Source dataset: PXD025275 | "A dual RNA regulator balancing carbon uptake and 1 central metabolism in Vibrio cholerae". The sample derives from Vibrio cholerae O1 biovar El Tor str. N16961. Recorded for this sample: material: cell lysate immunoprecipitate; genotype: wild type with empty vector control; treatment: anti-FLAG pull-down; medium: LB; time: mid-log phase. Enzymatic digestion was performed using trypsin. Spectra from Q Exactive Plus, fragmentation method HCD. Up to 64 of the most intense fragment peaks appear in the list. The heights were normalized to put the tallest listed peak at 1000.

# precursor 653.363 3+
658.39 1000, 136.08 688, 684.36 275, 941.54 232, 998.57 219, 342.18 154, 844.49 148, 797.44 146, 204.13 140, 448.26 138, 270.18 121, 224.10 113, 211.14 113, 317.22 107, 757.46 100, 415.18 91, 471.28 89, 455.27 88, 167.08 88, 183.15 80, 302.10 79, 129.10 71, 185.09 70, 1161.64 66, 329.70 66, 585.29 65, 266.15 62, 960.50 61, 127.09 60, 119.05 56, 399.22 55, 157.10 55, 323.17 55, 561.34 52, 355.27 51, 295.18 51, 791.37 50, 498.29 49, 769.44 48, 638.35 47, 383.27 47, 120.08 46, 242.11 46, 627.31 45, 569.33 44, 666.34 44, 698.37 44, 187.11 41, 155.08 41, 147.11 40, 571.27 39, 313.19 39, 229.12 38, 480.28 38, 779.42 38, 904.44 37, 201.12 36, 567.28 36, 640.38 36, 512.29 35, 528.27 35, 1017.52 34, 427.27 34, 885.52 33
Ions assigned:
| m/z | ion |
|---|---|
| 147.11 | y1 |
| 204.13 | y2 |
| 317.22 | y3 |
| 448.26 | y4 |
| 561.34 | y5 |
| 658.39 | y6 |
| 329.70 | y6^2 |
| 757.46 | y7 |
| 844.49 | y8 |
| 941.54 | y9 |
| 471.28 | y9^2 |
| 998.57 | y10 |
| 1161.64 | y11 |
| 157.10 | b2 |
| 270.18 | b3 |
| 383.27 | b4 |
| 498.29 | b5 |
| 569.33 | b6 |
| 684.36 | b7 |
| 797.44 | b8 |
| 960.50 | b9 |
| 1017.52 | b10 |
| 187.11 | y2-17 |
| 480.28 | b5-18 |
| 666.34 | b7-18 |
| 129.10 | a2 |
| 355.27 | a4 |
| 769.44 | a8 |
| 127.09 | int(GP-28) |
| 155.08 | int(GP) |
| 167.08 | int(PS-18) |
| 183.15 | int(PL-28) |
| 185.09 | int(PS) |
| 201.12 | int(LD-28) |
| 211.14 | int(PL) |
| 224.10 | int(GPS-18) |
| 229.12 | int(LD) |
| 242.11 | int(GPS) |
| 302.10 | int(DAD) |
| 342.18 | int(PLM) |
| 399.22 | int(GLLD) |
| 415.18 | int(LDAD) |
| 455.27 | int(PLML) |
| 512.29 | int(PLMLG) |
| 136.08 | immonium Y |
Proposed peptides:
* VGLLDADIYGPSVPLMLGK [low]
* VGLLDADIYGPSVPIMLGK [low]